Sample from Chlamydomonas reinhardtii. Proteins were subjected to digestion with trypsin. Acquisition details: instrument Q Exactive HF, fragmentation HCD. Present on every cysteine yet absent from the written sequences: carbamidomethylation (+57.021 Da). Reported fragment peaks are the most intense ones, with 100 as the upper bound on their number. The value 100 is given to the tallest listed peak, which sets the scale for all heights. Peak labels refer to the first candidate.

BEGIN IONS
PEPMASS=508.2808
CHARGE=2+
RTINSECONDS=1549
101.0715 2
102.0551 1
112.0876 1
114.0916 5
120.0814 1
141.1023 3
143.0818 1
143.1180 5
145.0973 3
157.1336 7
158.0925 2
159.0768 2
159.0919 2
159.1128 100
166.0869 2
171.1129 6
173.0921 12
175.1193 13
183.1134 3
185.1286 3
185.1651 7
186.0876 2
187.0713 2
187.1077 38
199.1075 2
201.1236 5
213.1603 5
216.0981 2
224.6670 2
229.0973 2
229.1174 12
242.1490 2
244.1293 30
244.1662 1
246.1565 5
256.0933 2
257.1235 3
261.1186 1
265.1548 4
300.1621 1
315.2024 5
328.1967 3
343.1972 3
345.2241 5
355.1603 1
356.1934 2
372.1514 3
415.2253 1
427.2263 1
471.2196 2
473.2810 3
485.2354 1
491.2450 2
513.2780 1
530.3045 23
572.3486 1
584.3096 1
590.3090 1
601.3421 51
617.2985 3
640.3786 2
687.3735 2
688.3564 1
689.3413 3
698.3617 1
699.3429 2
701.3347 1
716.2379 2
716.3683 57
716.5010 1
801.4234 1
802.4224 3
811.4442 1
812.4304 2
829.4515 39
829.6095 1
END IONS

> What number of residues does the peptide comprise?
Its length is 10 residues.

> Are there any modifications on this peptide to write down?
No, none to report.

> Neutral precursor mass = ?
First m/z − 1.00728, then × 2: 1014.547 Da.

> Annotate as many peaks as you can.
175.1193 y1+, 246.1565 y2+, 345.2241 y3+, 473.2810 y4+, 530.3045 y5+, 601.3421 y6+, 716.3683 y7+, 829.4515 y8+, 187.1077 b2+, 158.0925 y1-NH3+, 328.1967 y3-NH3+, 513.2780 y5-NH3+, 584.3096 y6-NH3+, 698.3617 y7-H2O+, 699.3429 y7-NH3+, 811.4442 y8-H2O+, 812.4304 y8-NH3+, 159.1128 a2+, 143.1180 internal VA-CO, 159.0768 internal DA-CO, 171.1129 internal VA, 185.1651 internal VI-CO, 186.0876 internal GQ, 187.0713 internal DA, 201.1236 internal ID-CO, 213.1603 internal VI, 229.1174 internal ID, 257.1235 internal AGQ, 356.1934 internal AGQV, 372.1514 internal DAGQ, 101.0715 immonium Q, 112.0876 immonium R-NH3

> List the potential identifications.
SVIDAGQVAR
ID confidence: 99%
Alternatives: none

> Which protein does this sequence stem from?
Dynein alpha chain, flagellar outer arm (ODA11, Q39610), residues 3119 to 3128; number of other genes with the same peptide: 1.

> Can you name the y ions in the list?
y1, y2, y3, y4, y5, y6, y7 and y8.

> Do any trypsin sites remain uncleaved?
Zero.